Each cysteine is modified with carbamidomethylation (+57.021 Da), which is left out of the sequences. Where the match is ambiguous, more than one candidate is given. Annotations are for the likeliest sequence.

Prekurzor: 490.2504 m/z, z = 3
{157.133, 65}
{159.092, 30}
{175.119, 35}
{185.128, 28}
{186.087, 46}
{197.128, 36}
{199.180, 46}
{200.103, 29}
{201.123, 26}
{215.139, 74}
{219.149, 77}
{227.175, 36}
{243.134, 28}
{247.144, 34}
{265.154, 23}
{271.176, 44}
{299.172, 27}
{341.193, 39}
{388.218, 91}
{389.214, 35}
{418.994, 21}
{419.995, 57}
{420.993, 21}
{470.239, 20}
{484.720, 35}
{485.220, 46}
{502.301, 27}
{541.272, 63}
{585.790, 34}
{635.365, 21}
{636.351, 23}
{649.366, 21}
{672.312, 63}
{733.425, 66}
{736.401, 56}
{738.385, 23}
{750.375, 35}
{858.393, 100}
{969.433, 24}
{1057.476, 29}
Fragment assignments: 341.193 [y3], 470.239 [y4], 541.272 [y5], 672.312 [y6], 858.393 [y7], 585.790 [y10++], 186.087 [b3], 299.172 [b4], 969.433 [y8-NH3], 484.720 [y8-H2O++], 485.220 [y8-NH3++], 271.176 [a4], 159.092 [imm. W]
Peptide matches: {"GGAILAQWMAEHGK": "confident"}
Molecular formula: C65H101N19O18S | Bond coverage: 7 of 13 | Protein match: Phosphomethylpyrimidine synthase (thiC, O67259) | Measured neutral mass: 1467.729 Da

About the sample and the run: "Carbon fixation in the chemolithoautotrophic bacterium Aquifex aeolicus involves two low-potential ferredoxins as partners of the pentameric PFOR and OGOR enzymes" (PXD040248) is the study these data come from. The sample analysed here came from Aquifex aeolicus. Sample details: strain: VF5; material: cells; medium: SME mineral medium with thiosulfate under H2/CO2; time: late exponential phase; extract: total protein extract (5% SDS), S-Trap digestion. Proteins were proteolysed with trypsin. Instrument: Q Exactive, HCD.